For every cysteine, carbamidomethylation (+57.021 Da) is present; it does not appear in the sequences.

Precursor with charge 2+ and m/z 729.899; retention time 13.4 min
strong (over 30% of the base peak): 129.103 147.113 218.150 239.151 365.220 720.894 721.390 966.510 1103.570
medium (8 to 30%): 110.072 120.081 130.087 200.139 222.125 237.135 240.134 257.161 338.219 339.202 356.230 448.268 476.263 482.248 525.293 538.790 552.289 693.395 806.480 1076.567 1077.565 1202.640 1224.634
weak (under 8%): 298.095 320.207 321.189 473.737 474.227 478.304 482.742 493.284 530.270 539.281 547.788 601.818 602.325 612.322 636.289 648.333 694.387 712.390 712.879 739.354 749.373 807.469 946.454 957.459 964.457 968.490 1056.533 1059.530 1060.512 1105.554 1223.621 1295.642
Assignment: QKVHCLNTLFAK, 0.99
Molecular formula: C65H107N19O17S | Calculated monoisotopic mass: 1457.7813 Da | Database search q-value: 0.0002 | Protein: RNA helicase (PF3D7_0320800, O97285) | Order not fixed by the main ion series: Q1-K2, N7-T8
Labelled peaks: 110.07 -> imm. H; 120.08 -> imm. F; 129.10 -> y1-H2O; 130.09 -> y1-NH3; 147.11 -> y1; 200.14 -> y2-H2O; 218.15 -> y2; 237.14 -> internal VH; 239.15 -> b2-H2O; 240.13 -> b2-NH3; 257.16 -> b2; 298.10 -> internal HC; 338.22 -> b3-H2O; 339.20 -> b3-NH3; 356.23 -> b3; 365.22 -> y3; 476.26 -> b4-NH3; 478.30 -> y4; 482.25 -> b8-H2O 2+; 482.74 -> b8-NH3 2+; 493.28 -> b4; 538.79 -> b9-H2O 2+; 539.28 -> b9-NH3 2+; 552.29 -> y9 2+; 601.82 -> y10 2+; 612.32 -> b10-H2O 2+; 636.29 -> b5-NH3; 648.33 -> b11-NH3 2+; 693.40 -> y6; 720.89 -> p-H2O 2+; 721.39 -> p-NH3 2+; 749.37 -> b6-NH3; 806.48 -> y7; 966.51 -> y8; 1076.57 -> b9-H2O; 1103.57 -> y9; 1202.64 -> y10; 1224.63 -> b10-NH3

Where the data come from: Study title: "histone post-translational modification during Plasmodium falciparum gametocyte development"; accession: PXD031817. The sample material stems from Plasmodium falciparum 3D7. The sample: strain: 3D7; material: gametocytes; extract: acid-extracted histones, in-gel digest. Protease for the digest: trypsin. Tandem mass spectra were obtained on Q Exactive Plus.